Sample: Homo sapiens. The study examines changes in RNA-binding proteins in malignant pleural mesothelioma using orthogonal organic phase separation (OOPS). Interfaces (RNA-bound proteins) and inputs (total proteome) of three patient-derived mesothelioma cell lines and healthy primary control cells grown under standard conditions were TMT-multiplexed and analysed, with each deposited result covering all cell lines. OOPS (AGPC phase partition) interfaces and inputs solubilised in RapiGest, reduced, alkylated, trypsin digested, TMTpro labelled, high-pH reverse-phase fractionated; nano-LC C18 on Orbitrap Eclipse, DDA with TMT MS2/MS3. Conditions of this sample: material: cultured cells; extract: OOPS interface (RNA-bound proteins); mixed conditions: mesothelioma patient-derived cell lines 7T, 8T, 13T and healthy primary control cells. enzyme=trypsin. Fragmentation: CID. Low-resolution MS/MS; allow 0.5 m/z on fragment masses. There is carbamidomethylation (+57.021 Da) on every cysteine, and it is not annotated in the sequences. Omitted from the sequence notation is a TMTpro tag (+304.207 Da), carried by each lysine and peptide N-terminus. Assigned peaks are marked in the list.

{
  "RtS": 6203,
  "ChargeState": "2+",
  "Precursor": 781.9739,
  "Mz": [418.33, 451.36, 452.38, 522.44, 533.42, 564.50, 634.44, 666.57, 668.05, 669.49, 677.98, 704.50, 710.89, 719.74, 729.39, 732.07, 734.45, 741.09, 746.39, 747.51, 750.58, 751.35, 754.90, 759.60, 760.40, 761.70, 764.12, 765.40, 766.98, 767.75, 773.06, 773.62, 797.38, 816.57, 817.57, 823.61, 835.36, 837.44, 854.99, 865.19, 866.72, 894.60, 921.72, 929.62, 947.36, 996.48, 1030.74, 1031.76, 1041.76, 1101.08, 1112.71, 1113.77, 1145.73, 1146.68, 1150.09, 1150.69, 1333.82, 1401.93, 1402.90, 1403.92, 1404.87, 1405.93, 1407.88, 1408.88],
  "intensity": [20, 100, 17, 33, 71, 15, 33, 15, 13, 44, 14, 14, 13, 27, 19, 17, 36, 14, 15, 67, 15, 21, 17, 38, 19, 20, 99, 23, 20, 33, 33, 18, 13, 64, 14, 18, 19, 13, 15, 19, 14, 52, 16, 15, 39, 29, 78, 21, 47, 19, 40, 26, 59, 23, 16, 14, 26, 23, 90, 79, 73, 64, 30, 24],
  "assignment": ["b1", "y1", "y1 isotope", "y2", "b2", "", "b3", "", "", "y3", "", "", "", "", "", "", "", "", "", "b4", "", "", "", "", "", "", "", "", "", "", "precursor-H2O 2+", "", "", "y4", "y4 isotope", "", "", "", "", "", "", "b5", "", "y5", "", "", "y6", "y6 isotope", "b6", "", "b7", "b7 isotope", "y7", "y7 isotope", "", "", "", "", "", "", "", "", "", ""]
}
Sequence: LDTIFFAK
Confidence: 99%
Mods: only the fixed ones
Elemental formula: C63[13C]14H121N11[15N]4O18
Monoisotopic mass: 1561.9365 Da
Precursor error: -2.1 ppm
Intensity explained: 42%
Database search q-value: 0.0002
Source protein: Ubiquitin carboxyl-terminal hydrolase isozyme L5 (UCHL5, Q9Y5K5)
Location: 74-81
Precursor neutral mass: 1561.933 Da
Stretches of unproven order: none